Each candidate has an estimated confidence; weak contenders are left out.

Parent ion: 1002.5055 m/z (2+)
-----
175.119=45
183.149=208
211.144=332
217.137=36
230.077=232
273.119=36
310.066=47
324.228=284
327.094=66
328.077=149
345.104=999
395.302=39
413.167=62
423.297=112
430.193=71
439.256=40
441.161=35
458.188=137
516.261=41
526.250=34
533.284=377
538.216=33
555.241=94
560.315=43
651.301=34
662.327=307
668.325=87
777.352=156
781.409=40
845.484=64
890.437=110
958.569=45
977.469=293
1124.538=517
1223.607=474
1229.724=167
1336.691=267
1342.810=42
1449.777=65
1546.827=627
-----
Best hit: DNDLPIIVFSLDEPGGFR (high)
PTMs: none
Elemental formula: C91H138N22O29
Monoisotopic mass: 2003.0000 Da
Protein match: Uridylate kinase (pyrH, A1B965)
Protein positions: 213-230
Ions assigned: 175.119 y1 | 183.149 int LP-CO | 211.144 int LP | 230.077 b2 | 324.228 int LPI | 327.094 b3-H2O | 328.077 b3-NH3 | 345.104 b3 | 423.297 int PIIV | 430.193 a4 | 439.256 int DLPI | 441.161 b4-NH3 | 458.188 b4 | 516.261 y5-NH3 | 533.284 y5 | 538.216 b5-NH3 | 555.241 b5 | 651.301 b6-NH3 | 662.327 y6 | 668.325 b6 | 777.352 y7 | 781.409 b7 | 890.437 y8 | 977.469 y9 | 1124.538 y10 | 1223.607 y11 | 1336.691 y12 | 1449.777 y13 | 1546.827 y14

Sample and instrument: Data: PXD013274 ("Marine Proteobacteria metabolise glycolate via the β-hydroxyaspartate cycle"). Sampled organism(s): Paracoccus denitrificans PD1222. Mid-exponential cells in minimal medium with succinate or glycolate; SDS lysis with heat and sonication, TCEP reduction, iodoacetamide alkylation, SP3 cleanup, trypsin digestion, C18 desalting; LC-MS/MS on Q Exactive. Digestion of the proteins employed trypsin. The mass spectrometer was Q Exactive.